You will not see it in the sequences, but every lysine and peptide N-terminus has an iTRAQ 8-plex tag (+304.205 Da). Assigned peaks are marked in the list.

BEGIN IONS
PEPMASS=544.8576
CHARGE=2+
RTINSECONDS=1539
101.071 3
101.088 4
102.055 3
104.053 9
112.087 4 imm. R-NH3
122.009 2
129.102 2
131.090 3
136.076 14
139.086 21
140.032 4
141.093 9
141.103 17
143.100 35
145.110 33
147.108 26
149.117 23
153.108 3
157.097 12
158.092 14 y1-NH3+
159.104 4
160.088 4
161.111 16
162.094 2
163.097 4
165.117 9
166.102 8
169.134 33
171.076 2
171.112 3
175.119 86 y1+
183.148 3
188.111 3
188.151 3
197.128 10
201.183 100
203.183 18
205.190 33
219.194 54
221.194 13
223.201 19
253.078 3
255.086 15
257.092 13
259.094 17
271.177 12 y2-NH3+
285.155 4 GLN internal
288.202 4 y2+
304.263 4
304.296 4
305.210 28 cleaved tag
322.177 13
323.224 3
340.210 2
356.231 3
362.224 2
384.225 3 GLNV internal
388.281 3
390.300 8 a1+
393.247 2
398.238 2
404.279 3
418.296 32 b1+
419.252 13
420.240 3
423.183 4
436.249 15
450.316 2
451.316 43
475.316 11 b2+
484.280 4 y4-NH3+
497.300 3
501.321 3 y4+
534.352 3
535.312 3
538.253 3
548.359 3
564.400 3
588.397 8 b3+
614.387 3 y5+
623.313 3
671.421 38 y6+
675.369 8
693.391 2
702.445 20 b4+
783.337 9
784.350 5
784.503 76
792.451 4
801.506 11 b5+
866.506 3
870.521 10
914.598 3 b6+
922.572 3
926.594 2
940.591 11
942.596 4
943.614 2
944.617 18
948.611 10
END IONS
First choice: LGLNVLR [very likely]
PTMs: only the fixed ones | Formula: C42[13C]7H89N14[15N]O12 | Calculated mass: 1087.7020 Da | Error: -1.3 ppm | Matched intensity: 24% | Cleavages seen: 6 of 6 | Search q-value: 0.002 | Source protein: ADP-ribosylation factor (A0A3Q1GSF7) | Protein positions: 143-149 | Taxon: Acanthochromis polyacanthus | Measured neutral mass: 1087.701 Da

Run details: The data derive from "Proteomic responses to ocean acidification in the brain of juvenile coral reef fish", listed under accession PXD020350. Sample origin: Acanthochromis polyacanthus. Conditions of this sample: material: whole brain; time: juvenile, 5 weeks old; extract: protein, tryptic peptides, SCX fractionated; mixed channels: control and elevated CO2 (short-term, long-term, inter-generational) for sensitive and tolerant parental phenotypes. The proteins had been digested by trypsin. Source instrument: Q Exactive HF.